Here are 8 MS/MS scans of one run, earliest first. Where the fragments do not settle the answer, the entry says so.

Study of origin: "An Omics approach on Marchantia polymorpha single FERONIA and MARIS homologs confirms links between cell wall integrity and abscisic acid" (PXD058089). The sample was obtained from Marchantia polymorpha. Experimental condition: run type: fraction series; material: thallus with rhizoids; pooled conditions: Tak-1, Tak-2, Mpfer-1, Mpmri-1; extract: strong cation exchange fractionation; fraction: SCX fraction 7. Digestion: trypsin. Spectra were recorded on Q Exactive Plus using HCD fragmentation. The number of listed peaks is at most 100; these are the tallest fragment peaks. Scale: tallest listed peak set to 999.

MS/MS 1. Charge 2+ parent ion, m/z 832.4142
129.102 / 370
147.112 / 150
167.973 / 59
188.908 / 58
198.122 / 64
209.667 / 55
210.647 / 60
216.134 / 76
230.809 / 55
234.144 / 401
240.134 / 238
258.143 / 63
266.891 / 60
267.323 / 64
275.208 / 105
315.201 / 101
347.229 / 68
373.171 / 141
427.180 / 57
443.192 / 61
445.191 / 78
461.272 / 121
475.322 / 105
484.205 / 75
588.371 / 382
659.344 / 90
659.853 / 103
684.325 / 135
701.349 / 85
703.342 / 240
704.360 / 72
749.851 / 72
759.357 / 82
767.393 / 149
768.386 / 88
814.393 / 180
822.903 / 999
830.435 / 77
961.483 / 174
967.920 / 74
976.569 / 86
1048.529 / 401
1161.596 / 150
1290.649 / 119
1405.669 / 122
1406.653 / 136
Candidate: EKDELSKENENLSK with an M+1 precursor (confidence 99%)
Share of listed intensity explained: 67%
What each peak is: 129.102 is y1-H2O; 147.112 is y1; 216.134 is y2-H2O; 234.144 is y2; 240.134 is b2-H2O; 258.143 is b2; 347.229 is y3; 373.171 is b3; 445.191 is internal-DELS; 461.272 is y4; 484.205 is b4-H2O; 684.325 is b6-H2O; 703.342 is y12++; 704.360 is y6; 749.851 is b13-H2O++; 767.393 is y13++; 822.903 is p-H2O++; 830.435 is b7; 961.483 is y8; 1048.529 is y9; 1161.596 is y10; 1290.649 is y11; 1405.669 is y12

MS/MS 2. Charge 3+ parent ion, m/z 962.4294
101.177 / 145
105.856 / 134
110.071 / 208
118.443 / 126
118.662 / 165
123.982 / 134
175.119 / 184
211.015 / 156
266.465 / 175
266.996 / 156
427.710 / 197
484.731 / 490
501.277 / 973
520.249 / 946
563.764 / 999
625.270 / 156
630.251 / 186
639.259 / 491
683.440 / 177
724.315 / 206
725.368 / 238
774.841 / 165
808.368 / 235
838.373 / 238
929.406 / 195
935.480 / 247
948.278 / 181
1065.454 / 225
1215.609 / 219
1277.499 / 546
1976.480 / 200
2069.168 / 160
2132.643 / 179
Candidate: LEHGTNADVQNSATAVC[Trioxidation]SANESHPQTR (confidence 35%)
What each peak is: 110.071 is immonium H; 175.119 is y1; 427.710 is y7++; 484.731 is y8++; 501.277 is y4; 520.249 is y9++; 563.764 is y10++; 625.270 is b12-NH3++; 630.251 is y11-H2O++; 639.259 is y11++; 724.315 is y13++; 725.368 is y6; 774.841 is y14++; 838.373 is b8

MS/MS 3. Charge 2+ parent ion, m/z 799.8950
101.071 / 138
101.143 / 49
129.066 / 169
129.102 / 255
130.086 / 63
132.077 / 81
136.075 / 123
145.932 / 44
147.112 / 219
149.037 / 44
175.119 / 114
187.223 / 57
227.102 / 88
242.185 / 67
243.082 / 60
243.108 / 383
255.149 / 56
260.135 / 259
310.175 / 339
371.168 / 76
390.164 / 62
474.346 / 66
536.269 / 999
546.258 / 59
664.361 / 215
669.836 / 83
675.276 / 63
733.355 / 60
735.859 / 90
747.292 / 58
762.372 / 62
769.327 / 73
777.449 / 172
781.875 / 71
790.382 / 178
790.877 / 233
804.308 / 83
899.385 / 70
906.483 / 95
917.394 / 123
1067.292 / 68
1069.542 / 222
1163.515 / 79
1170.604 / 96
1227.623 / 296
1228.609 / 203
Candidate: GANQGTYELKPEYK with an M+1 precursor (confidence 90%); or GANQ[Deamidated]GTYELKPEYK (confidence 5%)
The extra dalton could be deamidation or an isotope peak.
Share of listed intensity explained: 75%
What each peak is under the best match: 101.071 is a2; 129.066 is b2; 129.102 is y1-H2O; 130.086 is y1-NH3; 136.075 is immonium Y; 147.112 is y1; 227.102 is internal-PE; 242.185 is internal-LK; 243.108 is b3; 310.175 is y2; 371.168 is b4; 390.164 is internal-PEY; 536.269 is y4; 664.361 is y5; 669.836 is y11-NH3++; 675.276 is b7-NH3; 762.372 is y13-NH3++; 777.449 is y6; 790.382 is p-H2O++; 790.877 is p-NH3++; 804.308 is b8-NH3; 906.483 is y7; 917.394 is b9-NH3; 1069.542 is y8; 1170.604 is y9; 1227.623 is y10

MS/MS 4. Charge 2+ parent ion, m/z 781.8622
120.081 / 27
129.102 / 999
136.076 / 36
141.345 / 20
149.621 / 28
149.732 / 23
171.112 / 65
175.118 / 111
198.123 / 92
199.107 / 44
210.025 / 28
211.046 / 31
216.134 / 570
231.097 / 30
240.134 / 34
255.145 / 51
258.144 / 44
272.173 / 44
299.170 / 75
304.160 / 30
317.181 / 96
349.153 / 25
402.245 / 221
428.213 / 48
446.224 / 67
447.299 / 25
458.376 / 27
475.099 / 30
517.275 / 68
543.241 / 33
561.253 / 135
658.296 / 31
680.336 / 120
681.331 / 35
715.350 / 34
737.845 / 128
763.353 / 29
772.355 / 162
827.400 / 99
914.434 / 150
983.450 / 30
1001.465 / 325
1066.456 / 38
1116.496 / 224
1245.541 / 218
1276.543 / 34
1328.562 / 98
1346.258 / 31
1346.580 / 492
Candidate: SKTEDSSFYDNLR with an M+1 precursor (confidence 99%)
Share of listed intensity explained: 68%
What each peak is: 120.081 is immonium F; 136.076 is immonium Y; 175.118 is y1; 198.123 is b2-H2O; 199.107 is b2-NH3; 216.134 is b2; 231.097 is internal-TE; 299.170 is b3-H2O; 317.181 is b3; 402.245 is y3; 428.213 is b4-H2O; 446.224 is b4; 517.275 is y4; 543.241 is b5-H2O; 561.253 is b5; 680.336 is y5; 737.845 is y12++; 772.355 is p-H2O++; 827.400 is y6; 914.434 is y7; 983.450 is y8-H2O; 1001.465 is y8; 1116.496 is y9; 1245.541 is y10; 1328.562 is y11-H2O; 1346.580 is y11

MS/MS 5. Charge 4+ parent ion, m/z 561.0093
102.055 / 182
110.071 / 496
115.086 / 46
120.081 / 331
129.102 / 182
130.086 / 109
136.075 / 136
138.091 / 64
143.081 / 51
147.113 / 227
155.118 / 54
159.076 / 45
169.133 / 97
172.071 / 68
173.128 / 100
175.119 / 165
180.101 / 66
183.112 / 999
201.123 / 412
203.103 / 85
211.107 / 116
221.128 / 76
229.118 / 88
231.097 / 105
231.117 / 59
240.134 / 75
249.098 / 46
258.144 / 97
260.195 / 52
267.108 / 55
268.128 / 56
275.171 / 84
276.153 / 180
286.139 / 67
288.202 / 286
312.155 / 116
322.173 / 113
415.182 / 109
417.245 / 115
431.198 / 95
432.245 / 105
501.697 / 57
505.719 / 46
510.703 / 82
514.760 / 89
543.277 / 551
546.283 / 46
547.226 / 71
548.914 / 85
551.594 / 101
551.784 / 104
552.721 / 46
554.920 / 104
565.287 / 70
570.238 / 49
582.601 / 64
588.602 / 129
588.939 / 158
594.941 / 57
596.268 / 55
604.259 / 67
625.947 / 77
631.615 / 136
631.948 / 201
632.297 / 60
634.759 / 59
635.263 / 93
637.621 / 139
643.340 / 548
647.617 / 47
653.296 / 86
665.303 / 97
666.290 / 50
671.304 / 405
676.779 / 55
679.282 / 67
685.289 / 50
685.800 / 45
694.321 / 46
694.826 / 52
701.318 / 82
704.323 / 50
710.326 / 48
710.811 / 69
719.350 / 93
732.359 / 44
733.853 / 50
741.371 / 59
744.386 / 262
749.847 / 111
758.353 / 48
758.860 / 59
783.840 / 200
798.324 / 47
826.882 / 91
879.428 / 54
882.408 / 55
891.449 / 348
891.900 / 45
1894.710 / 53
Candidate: EVTEEHQEETHFTPEELR with an M+1 precursor (confidence 99%)
Share of listed intensity explained: 44%
What each peak is: 102.055 is a1; 110.071 is immonium H; 120.081 is immonium F; 175.119 is y1; 201.123 is a2; 203.103 is internal-TE-CO; 211.107 is b2-H2O; 229.118 is b2; 231.097 is internal-TE; 249.098 is internal-EH-H2O; 267.108 is internal-EH; 288.202 is y2; 312.155 is b3-H2O; 322.173 is y5++; 417.245 is y3; 514.760 is y8++; 546.283 is y4; 547.226 is b9-H2O++; 551.594 is y13+++; 565.287 is y9++; 570.238 is b5-H2O; 637.621 is y15+++; 643.340 is y5; 671.304 is y16+++; 694.321 is y11++; 694.826 is y11++ isotope; 704.323 is y17+++; 744.386 is y6; 749.847 is y12-NH3++; 758.353 is y12++; 758.860 is y12++ isotope; 826.882 is y13++; 882.408 is y14-H2O++; 891.449 is y7

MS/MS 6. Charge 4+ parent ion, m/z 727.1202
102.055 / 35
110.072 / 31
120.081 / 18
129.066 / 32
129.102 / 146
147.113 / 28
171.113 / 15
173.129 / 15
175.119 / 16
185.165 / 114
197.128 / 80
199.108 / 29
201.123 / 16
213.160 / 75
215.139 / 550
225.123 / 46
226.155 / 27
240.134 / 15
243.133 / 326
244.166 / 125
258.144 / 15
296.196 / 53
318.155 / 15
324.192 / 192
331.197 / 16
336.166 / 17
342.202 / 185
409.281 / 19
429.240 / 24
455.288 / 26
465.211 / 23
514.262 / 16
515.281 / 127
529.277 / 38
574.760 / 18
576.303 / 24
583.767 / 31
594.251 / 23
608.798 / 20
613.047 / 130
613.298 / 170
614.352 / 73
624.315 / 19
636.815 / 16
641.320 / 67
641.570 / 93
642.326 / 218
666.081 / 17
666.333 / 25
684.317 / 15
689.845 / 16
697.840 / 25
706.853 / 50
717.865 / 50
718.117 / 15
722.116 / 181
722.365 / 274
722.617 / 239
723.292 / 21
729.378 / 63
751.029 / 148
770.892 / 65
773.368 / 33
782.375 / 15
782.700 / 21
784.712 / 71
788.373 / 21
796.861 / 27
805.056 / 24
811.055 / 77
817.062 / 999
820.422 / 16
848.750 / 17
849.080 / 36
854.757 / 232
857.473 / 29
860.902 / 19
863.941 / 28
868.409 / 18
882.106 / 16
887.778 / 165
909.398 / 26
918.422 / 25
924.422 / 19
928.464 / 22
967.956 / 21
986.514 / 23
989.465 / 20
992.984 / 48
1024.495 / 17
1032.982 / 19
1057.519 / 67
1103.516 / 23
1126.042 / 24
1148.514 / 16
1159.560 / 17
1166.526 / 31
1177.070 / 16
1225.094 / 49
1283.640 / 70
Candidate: EIVLPTHEEESVKEPEAEKDVPSSPK with an M+2 precursor (confidence 99%)
Share of listed intensity explained: 82%
What each peak is: 102.055 is a1; 110.072 is immonium H; 129.102 is y1-H2O; 147.113 is y1; 171.113 is internal-PT-CO; 185.165 is internal-IV-CO; 197.128 is internal-VP; 199.108 is internal-PT; 213.160 is internal-IV; 215.139 is a2; 225.123 is b2-H2O; 226.155 is y2-H2O; 243.133 is b2; 244.166 is y2; 258.144 is y5++; 318.155 is internal-PTH-H2O; 324.192 is b3-H2O; 331.197 is y3; 336.166 is internal-PTH; 342.202 is b3; 429.240 is y8++; 455.288 is b4; 465.211 is internal-PTHE; 514.262 is y14+++; 515.281 is y5; 529.277 is y10++; 576.303 is y16+++; 594.251 is internal-PTHEE; 614.352 is y6; 641.320 is y23++++; 641.570 is y23++++ isotope; 642.326 is y12++; 697.840 is y13-H2O++; 706.853 is y13++; 722.116 is p-H2O++++; 722.365 is p-NH3++++; 722.617 is p-NH3++++ isotope; 723.292 is internal-PTHEEE; 729.378 is y7; 751.029 is y20+++; 770.892 is y14++; 784.712 is y21+++; 817.062 is y22+++; 820.422 is y15++; 854.757 is y23+++; 857.473 is y8; 863.941 is y16++; 887.778 is y24+++; 928.464 is y17++; 986.514 is y9; 992.984 is y18++; 1057.519 is y19++; 1126.042 is y20++; 1159.560 is b10-H2O; 1225.094 is y22++; 1283.640 is y12

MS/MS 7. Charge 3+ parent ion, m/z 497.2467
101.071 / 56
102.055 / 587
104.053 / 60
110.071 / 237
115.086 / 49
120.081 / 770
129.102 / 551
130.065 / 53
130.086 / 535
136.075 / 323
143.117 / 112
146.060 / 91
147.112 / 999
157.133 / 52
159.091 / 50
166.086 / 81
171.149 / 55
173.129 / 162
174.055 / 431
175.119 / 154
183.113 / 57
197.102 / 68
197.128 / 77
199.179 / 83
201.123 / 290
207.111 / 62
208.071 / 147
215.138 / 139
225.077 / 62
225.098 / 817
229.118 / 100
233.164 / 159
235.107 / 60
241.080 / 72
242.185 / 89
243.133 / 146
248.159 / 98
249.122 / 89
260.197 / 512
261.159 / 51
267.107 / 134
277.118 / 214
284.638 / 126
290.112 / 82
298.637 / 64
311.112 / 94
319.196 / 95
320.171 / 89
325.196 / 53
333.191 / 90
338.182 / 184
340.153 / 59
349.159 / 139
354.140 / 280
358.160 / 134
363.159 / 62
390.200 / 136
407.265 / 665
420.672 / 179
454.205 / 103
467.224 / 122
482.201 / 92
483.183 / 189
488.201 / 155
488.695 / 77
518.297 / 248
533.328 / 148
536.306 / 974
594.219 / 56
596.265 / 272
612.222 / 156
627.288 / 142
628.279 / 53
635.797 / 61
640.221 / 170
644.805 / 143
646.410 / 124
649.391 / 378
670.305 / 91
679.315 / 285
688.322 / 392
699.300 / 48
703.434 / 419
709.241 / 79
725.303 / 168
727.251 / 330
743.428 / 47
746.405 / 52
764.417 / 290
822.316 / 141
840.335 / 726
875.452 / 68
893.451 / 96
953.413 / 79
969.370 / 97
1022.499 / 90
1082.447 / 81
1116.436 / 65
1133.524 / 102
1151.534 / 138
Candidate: ISHEEEDLEFLK with an M+1 precursor (confidence 99%)
Share of listed intensity explained: 71%
What each peak is: 102.055 is immonium E; 110.071 is immonium H; 120.081 is immonium F; 129.102 is y1-H2O; 130.086 is y1-NH3; 147.112 is y1; 173.129 is a2; 183.113 is b2-H2O; 197.102 is internal-SH-CO; 201.123 is b2; 215.138 is internal-LE-CO; 225.098 is internal-SH; 229.118 is internal-DL; 233.164 is internal-FL-CO; 242.185 is y2-H2O; 243.133 is internal-LE; 249.122 is internal-EF-CO; 260.197 is y2; 261.159 is internal-FL; 267.107 is internal-HE; 277.118 is internal-EF; 298.637 is b5++; 320.171 is b3-H2O; 325.196 is y5++; 338.182 is b3; 354.140 is internal-SHE; 358.160 is internal-EDL; 363.159 is b6++; 390.200 is internal-LEF; 407.265 is y3; 420.672 is b7++; 467.224 is b4; 483.183 is internal-SHEE; 518.297 is y4-H2O; 536.306 is y4; 596.265 is b5; 635.797 is y10-H2O++; 644.805 is y10++; 649.391 is y5; 679.315 is y11-H2O++; 688.322 is y11++; 725.303 is b6; 746.405 is y6-H2O; 764.417 is y6; 840.335 is b7; 875.452 is y7-H2O; 893.451 is y7; 953.413 is b8; 1022.499 is y8; 1133.524 is y9-H2O; 1151.534 is y9

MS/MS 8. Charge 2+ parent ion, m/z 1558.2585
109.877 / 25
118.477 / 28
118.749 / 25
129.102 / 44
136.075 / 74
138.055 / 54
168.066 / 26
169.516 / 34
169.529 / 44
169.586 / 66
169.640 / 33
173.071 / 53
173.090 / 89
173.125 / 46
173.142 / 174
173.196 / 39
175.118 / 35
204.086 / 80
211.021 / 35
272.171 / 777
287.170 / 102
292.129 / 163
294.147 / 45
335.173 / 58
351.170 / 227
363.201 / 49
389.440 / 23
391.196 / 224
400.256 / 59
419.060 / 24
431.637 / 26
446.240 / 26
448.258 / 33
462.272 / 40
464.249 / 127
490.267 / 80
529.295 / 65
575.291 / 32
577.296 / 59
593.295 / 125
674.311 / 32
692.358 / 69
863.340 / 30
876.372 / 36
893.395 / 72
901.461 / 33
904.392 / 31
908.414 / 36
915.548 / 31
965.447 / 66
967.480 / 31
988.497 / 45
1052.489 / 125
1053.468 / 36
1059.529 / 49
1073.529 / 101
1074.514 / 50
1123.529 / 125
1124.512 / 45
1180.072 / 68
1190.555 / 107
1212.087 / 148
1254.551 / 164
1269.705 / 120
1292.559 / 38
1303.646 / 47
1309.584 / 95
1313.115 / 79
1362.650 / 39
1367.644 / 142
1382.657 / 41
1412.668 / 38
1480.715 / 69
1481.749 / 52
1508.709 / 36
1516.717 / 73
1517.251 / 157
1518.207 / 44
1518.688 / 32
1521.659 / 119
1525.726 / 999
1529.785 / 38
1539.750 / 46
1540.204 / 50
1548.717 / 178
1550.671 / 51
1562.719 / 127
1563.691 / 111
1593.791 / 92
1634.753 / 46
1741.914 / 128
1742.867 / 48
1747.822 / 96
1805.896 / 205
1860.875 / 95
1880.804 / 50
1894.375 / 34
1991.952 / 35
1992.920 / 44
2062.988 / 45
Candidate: GAYVVSDNSSSNKPDLIIMASGSEVEIGM[Oxidation]K with an M+1 precursor (confidence 99%)
Share of listed intensity explained: 44%
What each peak is: 129.102 is y1-H2O; 136.075 is immonium Y; 287.170 is y3-CH4SO; 292.129 is b3; 294.147 is y2; 351.170 is y3; 363.201 is a4; 391.196 is b4; 400.256 is y4-CH4SO; 446.240 is y4-H2O; 464.249 is y4; 490.267 is b5; 529.295 is y5-CH4SO; 575.291 is y5-H2O; 577.296 is b6; 593.295 is y5; 674.311 is b7-H2O; 692.358 is y6; 876.372 is b9-NH3; 893.395 is b9; 901.461 is y9-CH4SO; 965.447 is y9; 967.480 is y18++; 1052.489 is y10; 1059.529 is y20-NH3++; 1123.529 is y11; 1212.087 is b24++; 1254.551 is y12; 1292.559 is b13-NH3; 1303.646 is y13-CH4SO; 1309.584 is b13; 1313.115 is y25++; 1362.650 is y26++; 1367.644 is y13; 1382.657 is b27++; 1480.715 is y14; 1521.659 is b15; 1548.717 is p-H2O++; 1593.791 is y15; 1634.753 is b16; 1747.822 is b17; 1805.896 is y17; 1991.952 is b19; 2062.988 is b20